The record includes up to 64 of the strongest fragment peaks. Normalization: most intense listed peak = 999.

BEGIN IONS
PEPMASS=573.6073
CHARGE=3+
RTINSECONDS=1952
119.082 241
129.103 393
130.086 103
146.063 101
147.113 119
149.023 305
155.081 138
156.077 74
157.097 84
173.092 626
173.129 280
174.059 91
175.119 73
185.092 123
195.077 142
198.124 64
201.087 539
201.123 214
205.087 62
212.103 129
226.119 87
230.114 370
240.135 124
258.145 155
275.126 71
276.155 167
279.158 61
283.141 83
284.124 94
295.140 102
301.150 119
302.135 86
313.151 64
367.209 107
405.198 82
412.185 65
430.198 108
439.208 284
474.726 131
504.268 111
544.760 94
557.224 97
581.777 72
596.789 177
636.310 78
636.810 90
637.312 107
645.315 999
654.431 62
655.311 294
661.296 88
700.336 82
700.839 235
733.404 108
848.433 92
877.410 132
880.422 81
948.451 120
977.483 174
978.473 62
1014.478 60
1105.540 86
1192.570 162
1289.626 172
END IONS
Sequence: AETQPSQEDTKVEEK
Estimated confidence: 99%
Modified residues: none; Elemental formula: C70H115N19O31; Calculated mass: 1717.8006 Da; Mass error: -0.3 ppm; Share of listed intensity explained: 62%; Bond coverage: 12 of 14; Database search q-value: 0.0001; From protein: Histone-lysine N-methyltransferase 2C (Kmt2c, Q8BRH4); Position in protein: 3718-3732; Species: Mus musculus; Observed mass: 1717.800 Da; Residues the ladder does not order: A1-E2, T10-K11
Fragment assignments: [(129.10, "y1-H2O+"), (130.09, "y1-NH3+"), (147.11, "y1+"), (157.10, "internal PS-CO"), (173.09, "a2+"), (185.09, "internal PS"), (198.12, "internal QP-CO"), (201.09, "b2+"), (212.10, "internal TQ-H2O"), (226.12, "internal QP"), (230.11, "internal TQ"), (258.15, "y2-H2O+"), (276.16, "y2+"), (284.12, "b3-H2O+"), (295.14, "internal QPS-H2O"), (302.14, "b3+"), (313.15, "internal QPS"), (367.21, "y6++"), (405.20, "y3+"), (412.19, "b4-H2O+"), (430.20, "b4+"), (504.27, "y4+"), (544.76, "y9-NH3++"), (557.22, "internal PSQED"), (596.79, "y10++"), (636.31, "y11-H2O++"), (636.81, "y11-H2O++ isotope"), (637.31, "y11-H2O++ 2nd isotope"), (645.32, "y11++"), (700.34, "y12-H2O++"), (733.40, "y6+"), (848.43, "y7+"), (977.48, "y8+"), (1105.54, "y9+"), (1192.57, "y10+"), (1289.63, "y11+")]

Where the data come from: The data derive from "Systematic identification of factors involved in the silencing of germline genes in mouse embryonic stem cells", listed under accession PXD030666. Species of origin: Mus musculus. Lysis in Tris/NaCl/Triton buffer with sonication; anti-USP7 immunoprecipitation on Protein A/G magnetic beads; SDS elution; trypsin digestion; nanoLC-MS/MS on EASY-nLC 1000 coupled to a Q Exactive Plus. Experimental condition: material: embryonic stem cells; genotype: Usp7 knockout; treatment: anti-USP7 immunoprecipitation; extract: USP7 immunoprecipitate. Cleaved with trypsin. Instrument used: Q Exactive Plus.